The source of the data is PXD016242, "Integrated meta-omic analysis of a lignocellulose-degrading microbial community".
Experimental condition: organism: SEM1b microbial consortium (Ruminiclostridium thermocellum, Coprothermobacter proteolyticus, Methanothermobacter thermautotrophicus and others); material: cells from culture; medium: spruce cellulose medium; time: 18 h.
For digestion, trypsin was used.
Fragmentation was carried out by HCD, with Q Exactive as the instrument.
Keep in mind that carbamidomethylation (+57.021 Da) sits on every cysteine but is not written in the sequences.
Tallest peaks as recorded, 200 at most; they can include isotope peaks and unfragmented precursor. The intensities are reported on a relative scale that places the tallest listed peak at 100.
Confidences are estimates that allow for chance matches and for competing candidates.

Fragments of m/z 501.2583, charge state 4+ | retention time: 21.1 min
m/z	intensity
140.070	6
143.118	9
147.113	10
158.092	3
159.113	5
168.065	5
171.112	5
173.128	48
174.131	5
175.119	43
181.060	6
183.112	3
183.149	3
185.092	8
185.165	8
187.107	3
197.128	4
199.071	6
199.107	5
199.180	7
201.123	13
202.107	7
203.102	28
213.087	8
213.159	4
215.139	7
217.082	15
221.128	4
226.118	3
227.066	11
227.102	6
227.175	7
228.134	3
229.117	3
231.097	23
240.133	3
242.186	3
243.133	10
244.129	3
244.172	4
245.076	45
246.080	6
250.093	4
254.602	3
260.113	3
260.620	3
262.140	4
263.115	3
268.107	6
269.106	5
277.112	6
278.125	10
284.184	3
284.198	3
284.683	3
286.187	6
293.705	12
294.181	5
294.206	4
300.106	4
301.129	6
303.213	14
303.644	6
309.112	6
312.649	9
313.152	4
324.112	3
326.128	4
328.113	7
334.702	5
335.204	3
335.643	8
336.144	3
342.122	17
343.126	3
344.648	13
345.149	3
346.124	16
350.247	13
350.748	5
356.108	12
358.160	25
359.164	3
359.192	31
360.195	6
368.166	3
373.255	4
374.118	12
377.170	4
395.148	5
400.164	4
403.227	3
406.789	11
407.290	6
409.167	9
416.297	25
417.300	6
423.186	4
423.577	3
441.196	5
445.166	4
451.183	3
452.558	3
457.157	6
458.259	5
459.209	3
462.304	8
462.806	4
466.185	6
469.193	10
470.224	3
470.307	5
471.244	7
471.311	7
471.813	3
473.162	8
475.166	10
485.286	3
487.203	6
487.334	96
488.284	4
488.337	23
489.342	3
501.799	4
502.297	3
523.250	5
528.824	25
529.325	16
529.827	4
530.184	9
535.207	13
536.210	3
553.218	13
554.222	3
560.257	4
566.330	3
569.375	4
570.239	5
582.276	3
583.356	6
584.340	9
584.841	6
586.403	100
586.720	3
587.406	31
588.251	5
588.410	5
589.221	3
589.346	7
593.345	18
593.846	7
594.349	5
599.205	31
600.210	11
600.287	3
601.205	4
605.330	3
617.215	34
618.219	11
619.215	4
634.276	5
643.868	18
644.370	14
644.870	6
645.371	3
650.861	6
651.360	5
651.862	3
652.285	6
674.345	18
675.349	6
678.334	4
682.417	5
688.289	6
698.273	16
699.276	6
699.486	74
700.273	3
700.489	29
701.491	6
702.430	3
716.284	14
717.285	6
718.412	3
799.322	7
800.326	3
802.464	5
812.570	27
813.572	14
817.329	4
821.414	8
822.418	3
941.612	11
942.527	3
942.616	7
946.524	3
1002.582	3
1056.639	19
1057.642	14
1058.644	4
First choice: M(ox)GHMGSVTEDELLVALKR (probable, 95%); or MGHM(ox)GSVTEDELLVALKR (unlikely, 5%)
Positional isomers that this scan does not fully resolve.
Modified residues: oxidation on M1
Monoisotopic mass: 2001.0023 Da
Precursor error: +0.9 ppm
Cleavages seen: 15 of 17
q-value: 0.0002
Protein's organism: Coprothermobacter proteolyticus
Residues whose order the peaks leave open: M1-H3
Explained peaks for the first candidate:
ion	m/z
y1	175.119
y2	303.213
y3	416.297
y4	487.334
y4(2+)	244.172
y5	586.403
y5(2+)	293.705
y6	699.486
y6(2+)	350.247
y7	812.570
y7(2+)	406.789
y8	941.612
y8(2+)	471.311
y9	1056.639
y9(2+)	528.824
y10(2+)	593.345
y11(2+)	643.868
b3	342.122
b4	473.162
b5	530.184
b6	617.215
b6(2+)	309.112
b7	716.284
b8	817.329
b8(2+)	409.167
y1-NH3	158.092
y2-NH3	286.187
y4-NH3	470.307
y5-NH3	569.375
y8-H2O(2+)	462.304
y10-H2O(2+)	584.340
b3-CH4SO	278.125
b3-H2O	324.112
b5-CH4SO	466.185
b6-CH4SO	553.218
b6-H2O	599.205
b6-H2O(2+)	300.106
b7-CH4SO	652.285
b7-H2O	698.273
b8-H2O	799.322
b8-H2O(2+)	400.164
b11-H2O(2+)	586.720
a4	445.166
a6	589.221
a7	688.289
VA-CO internal	143.118
SV-CO internal	159.113
VA internal	171.112
VT-CO internal	173.128
VT-H2O internal	183.112
LV-CO internal	185.165
SV internal	187.107
LL-CO internal	199.180
VT internal	201.123
TE-CO internal	203.102
TE-H2O internal	213.087
LV internal	213.159
EL-CO internal	215.139
ED-CO internal	217.082
GSV-H2O internal	226.118
ED-H2O internal	227.066
LL internal	227.175
TE internal	231.097
LK internal	242.186
EL internal	243.133
GSV internal	244.129
ED internal	245.076
HM internal	269.106
LVA internal	284.198
GHM internal	326.128
TED-H2O internal	328.113
TED internal	346.124
EDE-H2O internal	356.108
DEL internal	358.160
EDE internal	374.118
DELL internal	471.244
TEDE internal	475.166
EDEL internal	487.203
VT-CO internal+i	174.131
ED internal+i	246.080
y5(2+)+i	294.206
b3+i	343.126
y6(2+)+i	350.748
DEL internal+i	359.164
y7(2+)+i	407.290
y3+i	417.300
y8-H2O(2+)+i	462.806
y8(2+)+i	471.813
y4+i	488.337
y4+2i	489.342
y9(2+)+i	529.325
y9(2+)+2i	529.827
b6-CH4SO+i	554.222
y10-H2O(2+)+i	584.841
y5+i	587.406
y5+2i	588.410
y10(2+)+i	593.846
y10(2+)+2i	594.349
b6-H2O+i	600.210
b6+i	618.219
y11(2+)+i	644.370
y11(2+)+2i	644.870
y11(2+)+3i	645.371
b7-H2O+i	699.276
b7-H2O+2i	700.273
y6+i	700.489
y6+2i	701.491
b7+i	717.285
b8-H2O+i	800.326
y7+i	813.572
y8+i	942.616
y9+i	1057.642
y9+2i	1058.644